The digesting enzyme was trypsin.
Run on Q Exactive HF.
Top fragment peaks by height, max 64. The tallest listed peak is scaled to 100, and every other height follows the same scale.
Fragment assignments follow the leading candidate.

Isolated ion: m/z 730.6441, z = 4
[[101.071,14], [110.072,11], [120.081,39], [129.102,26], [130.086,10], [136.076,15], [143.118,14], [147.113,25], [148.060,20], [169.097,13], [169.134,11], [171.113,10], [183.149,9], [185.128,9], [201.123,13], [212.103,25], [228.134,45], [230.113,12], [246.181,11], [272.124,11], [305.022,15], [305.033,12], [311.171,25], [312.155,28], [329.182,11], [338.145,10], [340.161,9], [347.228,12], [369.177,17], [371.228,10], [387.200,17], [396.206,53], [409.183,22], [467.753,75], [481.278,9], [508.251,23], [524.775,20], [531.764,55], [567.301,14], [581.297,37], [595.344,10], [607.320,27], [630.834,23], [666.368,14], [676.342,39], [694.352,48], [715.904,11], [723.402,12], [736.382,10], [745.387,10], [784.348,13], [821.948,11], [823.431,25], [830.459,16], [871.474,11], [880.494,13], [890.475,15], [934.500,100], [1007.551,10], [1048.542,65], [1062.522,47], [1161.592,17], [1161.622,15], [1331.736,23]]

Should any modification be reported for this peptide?
Negative.

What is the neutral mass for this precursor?
Applying (m/z − 1.00728) × 4 yields 2918.547 Da.

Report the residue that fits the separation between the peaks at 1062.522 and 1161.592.
With a residue mass of 99.068, valine (V) matches the gap of 99.070.

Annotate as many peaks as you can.
147.113: y1, 246.181: y2, 347.228: y3, 595.344: y5, 723.402: y6, 934.500: y8, 467.753: y8(2+), 1048.542: y9, 524.775: y9(2+), 1161.622: y10, 1331.736: y12, 666.368: y12(2+), 715.904: y13(2+), 830.459: y15(2+), 338.145: b3, 409.183: b4, 508.251: b5, 607.320: b6, 694.352: b7, 396.206: b8(2+), 890.475: b9, 1062.522: b11, 531.764: b11(2+), 1161.592: b12, 581.297: b12(2+), 630.834: b13(2+), 745.387: b15(2+), 823.431: b17(2+), 129.102: y1-18, 130.086: y1-17, 821.948: y15-17(2+), 676.342: b7-18, 387.200: b8-18(2+), 736.382: b15-18(2+), 143.118: internal AV-28, 171.113: internal AV, 201.123: internal TV, 212.103: internal NP, 228.134: internal VQ, 230.113: internal QT, 272.124: internal VDG, 311.171: internal VQT-18, 312.155: internal PVD, 329.182: internal VQT, 340.161: internal PNQ, 369.177: internal PVDG, 371.228: internal TVGI, 101.071: imm Q, 110.072: imm H, 120.081: imm F

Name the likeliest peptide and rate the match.
EAHAVVSPVDGVVQTVGIINPNQTFTVK
Estimated probability: 95%